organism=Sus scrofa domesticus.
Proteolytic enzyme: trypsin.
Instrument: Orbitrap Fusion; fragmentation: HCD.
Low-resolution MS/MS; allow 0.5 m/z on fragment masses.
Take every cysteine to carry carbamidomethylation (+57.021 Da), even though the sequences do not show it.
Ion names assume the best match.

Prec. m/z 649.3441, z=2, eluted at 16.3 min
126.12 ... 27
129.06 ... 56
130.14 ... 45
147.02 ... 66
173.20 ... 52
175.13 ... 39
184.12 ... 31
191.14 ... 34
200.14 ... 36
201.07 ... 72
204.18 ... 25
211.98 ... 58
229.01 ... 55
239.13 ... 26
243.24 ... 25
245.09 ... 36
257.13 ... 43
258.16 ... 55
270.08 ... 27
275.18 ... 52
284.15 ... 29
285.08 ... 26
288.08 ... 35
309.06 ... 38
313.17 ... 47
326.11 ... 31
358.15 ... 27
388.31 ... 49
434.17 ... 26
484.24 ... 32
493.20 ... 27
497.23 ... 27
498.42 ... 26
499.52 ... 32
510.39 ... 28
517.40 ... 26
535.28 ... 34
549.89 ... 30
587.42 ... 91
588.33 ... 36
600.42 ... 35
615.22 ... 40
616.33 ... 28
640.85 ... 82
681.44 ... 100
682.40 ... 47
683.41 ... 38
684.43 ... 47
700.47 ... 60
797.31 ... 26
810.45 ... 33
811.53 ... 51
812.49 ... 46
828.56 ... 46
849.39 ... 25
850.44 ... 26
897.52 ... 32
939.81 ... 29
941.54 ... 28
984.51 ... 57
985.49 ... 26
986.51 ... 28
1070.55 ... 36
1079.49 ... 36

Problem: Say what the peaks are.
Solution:
681.44  y7
201.07  b2
147.02  y1
984.51  y10
129.06  y1-H2O
173.20  a2
682.40  y7+i
810.45  y8
897.52  y9
284.15  y2
986.51  a11
497.23  y5
493.20  y10²⁺
985.49  y10+i

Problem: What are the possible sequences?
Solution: ISLSSEPSGGVHK
Confidence in the match: 99%

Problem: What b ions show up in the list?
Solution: b2.

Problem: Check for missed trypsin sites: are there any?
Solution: No missed cleavages.